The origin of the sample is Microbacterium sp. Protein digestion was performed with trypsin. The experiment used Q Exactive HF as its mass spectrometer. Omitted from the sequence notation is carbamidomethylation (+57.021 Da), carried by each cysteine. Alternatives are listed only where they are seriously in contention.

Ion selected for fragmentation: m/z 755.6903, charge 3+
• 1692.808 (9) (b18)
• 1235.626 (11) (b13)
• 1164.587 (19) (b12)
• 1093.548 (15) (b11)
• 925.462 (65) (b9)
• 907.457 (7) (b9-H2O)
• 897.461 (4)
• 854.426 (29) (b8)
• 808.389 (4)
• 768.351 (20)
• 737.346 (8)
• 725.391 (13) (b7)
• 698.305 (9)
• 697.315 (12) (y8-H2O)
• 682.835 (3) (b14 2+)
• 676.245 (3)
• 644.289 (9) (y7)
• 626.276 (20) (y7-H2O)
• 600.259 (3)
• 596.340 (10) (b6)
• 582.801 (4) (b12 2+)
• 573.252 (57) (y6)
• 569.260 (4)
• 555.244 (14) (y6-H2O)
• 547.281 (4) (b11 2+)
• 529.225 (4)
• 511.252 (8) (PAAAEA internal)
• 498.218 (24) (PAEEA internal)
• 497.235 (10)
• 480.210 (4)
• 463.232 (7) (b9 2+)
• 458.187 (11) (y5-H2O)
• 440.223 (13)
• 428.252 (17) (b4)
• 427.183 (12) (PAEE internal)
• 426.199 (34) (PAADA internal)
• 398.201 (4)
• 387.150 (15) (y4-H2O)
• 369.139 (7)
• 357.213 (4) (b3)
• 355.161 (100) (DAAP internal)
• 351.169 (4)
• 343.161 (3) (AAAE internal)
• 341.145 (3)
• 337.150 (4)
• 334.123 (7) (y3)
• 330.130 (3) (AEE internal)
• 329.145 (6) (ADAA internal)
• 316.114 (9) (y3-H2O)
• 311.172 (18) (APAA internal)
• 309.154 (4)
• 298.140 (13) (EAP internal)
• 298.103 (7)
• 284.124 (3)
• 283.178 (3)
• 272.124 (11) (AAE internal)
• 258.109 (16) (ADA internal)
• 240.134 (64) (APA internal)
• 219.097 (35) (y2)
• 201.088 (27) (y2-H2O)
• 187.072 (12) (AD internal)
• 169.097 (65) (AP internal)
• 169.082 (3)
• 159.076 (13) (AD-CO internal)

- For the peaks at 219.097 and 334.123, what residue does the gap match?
  Gap of 115.026 observed, consistent with residue mass 115.027 for aspartate (D).

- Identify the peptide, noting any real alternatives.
  1) KVEAPAEEAPAAAEADAAPAADAE [very strong]

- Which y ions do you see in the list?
  y2, y3, y6 and y7.